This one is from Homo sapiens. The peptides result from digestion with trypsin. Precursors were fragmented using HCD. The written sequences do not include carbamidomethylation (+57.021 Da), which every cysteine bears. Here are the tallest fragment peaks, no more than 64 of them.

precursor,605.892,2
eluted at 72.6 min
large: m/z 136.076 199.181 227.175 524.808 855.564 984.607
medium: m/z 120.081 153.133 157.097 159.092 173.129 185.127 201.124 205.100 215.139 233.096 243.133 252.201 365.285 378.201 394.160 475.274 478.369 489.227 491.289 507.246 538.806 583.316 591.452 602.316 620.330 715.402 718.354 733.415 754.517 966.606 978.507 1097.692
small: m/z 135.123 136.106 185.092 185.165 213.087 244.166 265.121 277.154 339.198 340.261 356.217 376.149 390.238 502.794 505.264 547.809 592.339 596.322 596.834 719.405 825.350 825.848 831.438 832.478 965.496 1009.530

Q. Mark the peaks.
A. 153.13 -> y1, 252.20 -> y2, 365.29 -> y3, 478.37 -> y4, 591.45 -> y5, 754.52 -> y6, 855.56 -> y7, 984.61 -> y8, 1097.69 -> y9, 227.18 -> b2, 356.22 -> b3, 620.33 -> b5, 733.42 -> b6, 135.12 -> y1-H2O, 136.11 -> y1-NH3, 602.32 -> b5-H2O, 715.40 -> b6-H2O, 199.18 -> a2, 592.34 -> a5, 215.14 -> int. LE-CO, 243.13 -> int. LE, 265.12 -> int. TY, 277.15 -> int. YL, 340.26 -> int. LIL, 376.15 -> int. ETY-H2O, 378.20 -> int. TYL, 390.24 -> int. YLI, 394.16 -> int. ETY, 491.29 -> int. TYLI, 507.25 -> int. LETY, 136.08 -> Y immonium

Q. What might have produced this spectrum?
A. LLETYLILVK[+6.0201]
Est. probability: 0.99

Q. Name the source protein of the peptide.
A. Small subunit processome component 20 homolog (UTP20, O75691), residues 322 to 331.

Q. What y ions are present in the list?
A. y1, y2, y3, y4, y5, y6, y7, y8 and y9.